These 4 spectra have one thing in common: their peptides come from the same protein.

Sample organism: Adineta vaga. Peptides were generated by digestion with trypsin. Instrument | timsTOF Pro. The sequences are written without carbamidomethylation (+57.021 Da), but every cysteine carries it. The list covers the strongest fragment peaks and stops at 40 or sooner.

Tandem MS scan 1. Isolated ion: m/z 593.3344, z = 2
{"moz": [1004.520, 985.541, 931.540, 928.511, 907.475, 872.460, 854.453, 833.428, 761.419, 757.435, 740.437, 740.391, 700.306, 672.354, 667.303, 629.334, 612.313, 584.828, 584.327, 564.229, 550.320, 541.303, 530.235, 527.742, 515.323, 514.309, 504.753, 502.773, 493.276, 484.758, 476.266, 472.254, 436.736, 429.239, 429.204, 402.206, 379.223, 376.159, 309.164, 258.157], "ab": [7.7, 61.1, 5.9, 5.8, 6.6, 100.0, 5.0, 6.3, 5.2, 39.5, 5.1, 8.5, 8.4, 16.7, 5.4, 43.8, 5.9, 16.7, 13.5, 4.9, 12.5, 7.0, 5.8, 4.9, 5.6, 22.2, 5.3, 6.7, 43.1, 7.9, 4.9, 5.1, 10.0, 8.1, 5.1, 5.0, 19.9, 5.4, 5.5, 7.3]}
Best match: SIIDKDNKPR
Estimated probability: 0.99
Other candidates: none in contention
Peak identities: 379.223 [y6 2+]; 429.239 [b4]; 436.736 [y7 2+]; 484.758 [y8-NH3 2+]; 493.276 [y8 2+]; 514.309 [y4]; 541.303 [y9-NH3 2+]; 584.327 [p-H2O 2+]; 584.828 [p-NH3 2+]; 612.313 [y5-NH3]; 629.334 [y5]; 672.354 [b6]; 740.391 [y6-NH3]; 757.435 [y6]; 854.453 [y7-H2O]; 872.460 [y7]; 985.541 [y8]

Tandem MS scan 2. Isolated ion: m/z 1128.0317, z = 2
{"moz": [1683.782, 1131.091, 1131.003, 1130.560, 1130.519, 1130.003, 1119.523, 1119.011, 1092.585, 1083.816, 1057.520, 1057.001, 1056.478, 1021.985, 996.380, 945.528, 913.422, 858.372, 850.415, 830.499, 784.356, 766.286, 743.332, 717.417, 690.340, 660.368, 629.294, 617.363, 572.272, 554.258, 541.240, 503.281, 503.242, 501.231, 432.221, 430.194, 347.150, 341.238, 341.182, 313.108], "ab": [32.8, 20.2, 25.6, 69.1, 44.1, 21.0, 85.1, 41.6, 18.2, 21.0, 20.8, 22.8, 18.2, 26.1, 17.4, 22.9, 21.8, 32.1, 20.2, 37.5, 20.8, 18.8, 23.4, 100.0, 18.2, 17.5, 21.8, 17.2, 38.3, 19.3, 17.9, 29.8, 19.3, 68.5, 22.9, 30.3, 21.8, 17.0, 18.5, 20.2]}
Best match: AAATDAAGGGDSSMFDITLDQLK
Estimated probability: 0.99
Other candidates: none in contention
Peak identities: 430.194 [b5]; 501.231 [b6]; 503.281 [y4]; 554.258 [b7-H2O]; 572.272 [b7]; 629.294 [b8]; 690.340 [y12-H2O 2+]; 717.417 [y6]; 743.332 [b10]; 830.499 [y7]; 858.372 [b11]; 913.422 [y18 2+]; 945.528 [y8]; 1057.001 [y21 2+]; 1092.585 [y9]; 1119.011 [p-H2O 2+]; 1119.523 [p-NH3 2+]; 1683.782 [y16]

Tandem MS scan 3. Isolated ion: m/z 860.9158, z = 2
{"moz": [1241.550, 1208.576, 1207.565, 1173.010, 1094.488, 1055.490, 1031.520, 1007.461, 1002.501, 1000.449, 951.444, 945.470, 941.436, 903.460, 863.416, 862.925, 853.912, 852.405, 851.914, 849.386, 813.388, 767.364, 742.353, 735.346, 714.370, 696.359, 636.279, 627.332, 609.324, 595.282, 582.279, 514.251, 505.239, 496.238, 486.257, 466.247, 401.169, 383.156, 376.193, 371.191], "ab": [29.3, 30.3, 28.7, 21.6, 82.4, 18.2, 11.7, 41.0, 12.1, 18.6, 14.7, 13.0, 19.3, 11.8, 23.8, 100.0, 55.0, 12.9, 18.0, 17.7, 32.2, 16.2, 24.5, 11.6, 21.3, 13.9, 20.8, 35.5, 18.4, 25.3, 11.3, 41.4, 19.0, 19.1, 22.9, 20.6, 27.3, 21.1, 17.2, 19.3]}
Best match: EDVGLLSGTNVMEGSGR
Estimated probability: 0.99
Other candidates: none in contention
Peak identities: 376.193 [y4]; 383.156 [b4-H2O]; 401.169 [b4]; 486.257 [a5]; 496.238 [b5-H2O]; 505.239 [y5]; 514.251 [b5]; 595.282 [y12-H2O 2+]; 609.324 [b6-H2O]; 627.332 [b6]; 636.279 [y6]; 696.359 [b7-H2O]; 714.370 [b7]; 735.346 [y7]; 849.386 [y8]; 851.914 [p-H2O 2+]; 852.405 [p-NH3 2+]; 1007.461 [y10]; 1094.488 [y11]; 1207.565 [y12]; 1208.576 [y12 isotope]

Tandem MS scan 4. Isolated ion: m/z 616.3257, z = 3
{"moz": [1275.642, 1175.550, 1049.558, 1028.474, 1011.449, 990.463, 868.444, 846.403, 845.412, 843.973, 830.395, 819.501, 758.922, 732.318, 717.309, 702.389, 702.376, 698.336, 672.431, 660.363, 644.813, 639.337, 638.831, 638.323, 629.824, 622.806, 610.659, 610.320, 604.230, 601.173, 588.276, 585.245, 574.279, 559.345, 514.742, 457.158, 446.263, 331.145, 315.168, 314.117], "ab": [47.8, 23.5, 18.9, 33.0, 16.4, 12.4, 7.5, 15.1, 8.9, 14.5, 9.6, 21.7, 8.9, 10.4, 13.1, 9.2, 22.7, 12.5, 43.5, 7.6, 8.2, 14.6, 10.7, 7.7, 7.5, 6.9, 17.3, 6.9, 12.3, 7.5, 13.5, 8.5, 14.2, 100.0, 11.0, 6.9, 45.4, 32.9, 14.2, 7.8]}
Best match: CGIIKPEDDFLILEGK
Estimated probability: 0.99
Other candidates: none in contention
Peak identities: 315.168 [y3-H2O]; 331.145 [b3]; 446.263 [y4]; 457.158 [int(PEDD)]; 514.742 [b9 2+]; 559.345 [y5]; 588.276 [b10 2+]; 604.230 [int(PEDDF)]; 610.320 [p-H2O 3+]; 638.323 [y11 2+]; 644.813 [b11 2+]; 672.431 [y6]; 702.376 [y12 2+]; 717.309 [int(PEDDFL)]; 758.922 [y13 2+]; 819.501 [y7]; 843.973 [y15 2+]; 1011.449 [b9-NH3]; 1028.474 [b9]; 1049.558 [y9]; 1175.550 [b10]; 1275.642 [y11]

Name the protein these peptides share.
Calcium-transporting ATPase (B3G3X4).

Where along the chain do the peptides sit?
AAATDAAGGGDSSMFDITLDQLK (9-31), EDVGLLSGTNVMEGSGR (245-261), SIIDKDNKPR (847-856), CGIIKPEDDFLILEGK (954-969).

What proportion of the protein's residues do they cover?
Residue count: 66 covered of 1438 total (5%).